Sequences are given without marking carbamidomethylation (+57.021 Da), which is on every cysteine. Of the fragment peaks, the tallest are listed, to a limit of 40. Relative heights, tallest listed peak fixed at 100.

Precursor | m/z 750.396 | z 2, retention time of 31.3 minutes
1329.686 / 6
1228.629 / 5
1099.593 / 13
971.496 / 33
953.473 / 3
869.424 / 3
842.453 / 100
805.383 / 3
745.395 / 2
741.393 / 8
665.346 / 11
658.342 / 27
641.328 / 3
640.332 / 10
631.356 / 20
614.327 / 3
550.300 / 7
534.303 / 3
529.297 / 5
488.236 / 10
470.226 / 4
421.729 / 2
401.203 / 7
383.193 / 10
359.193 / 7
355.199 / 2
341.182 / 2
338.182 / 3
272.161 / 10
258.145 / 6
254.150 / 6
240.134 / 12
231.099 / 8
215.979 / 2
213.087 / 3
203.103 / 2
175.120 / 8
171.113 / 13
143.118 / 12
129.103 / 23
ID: AVTEKEPNPPVYR
Estimated confidence: very strong
Runners-up: -
Elemental formula: C67H106N18O21 | Monoisotopic mass: 1498.7780 Da | Matched intensity: 91% | Bonds covered: 10 of 12 | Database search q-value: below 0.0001 | Protein match: Ribosomal protein L18 (Esi_0321_0011, D8LL36) | Protein positions: 75-87 | Species: Ectocarpus siliculosus | Observed mass: 1498.777 Da | Order not fixed by the main ion series: A1-V2, P10-V11
Fragment matches:
a2	143.12
b2	171.11
y1	175.12
int. TE-28	203.10
int. TE-18	213.09
int. TE	231.10
int. EK-18	240.13
b3-18	254.15
int. EK	258.15
b3	272.16
y2	338.18
int. TEK-18	341.18
int. KEP	355.20
int. TEK	359.19
b4-18	383.19
b4	401.20
y7^2	421.73
int. TEKE	488.24
b5	529.30
y4	534.30
y9^2	550.30
y5-17	614.33
y5	631.36
b6-18	640.33
b6	658.34
y11^2	665.35
parent-18^2	741.39
y6	745.40
y7	842.45
y8-18	953.47
y8	971.50
y9	1099.59
y10	1228.63
y11	1329.69

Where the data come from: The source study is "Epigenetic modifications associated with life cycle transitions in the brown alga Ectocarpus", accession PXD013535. The sample originates from Ectocarpus siliculosus. Cleavage enzyme: trypsin. Fragment spectra were generated by HCD and measured on Q Exactive HF-X.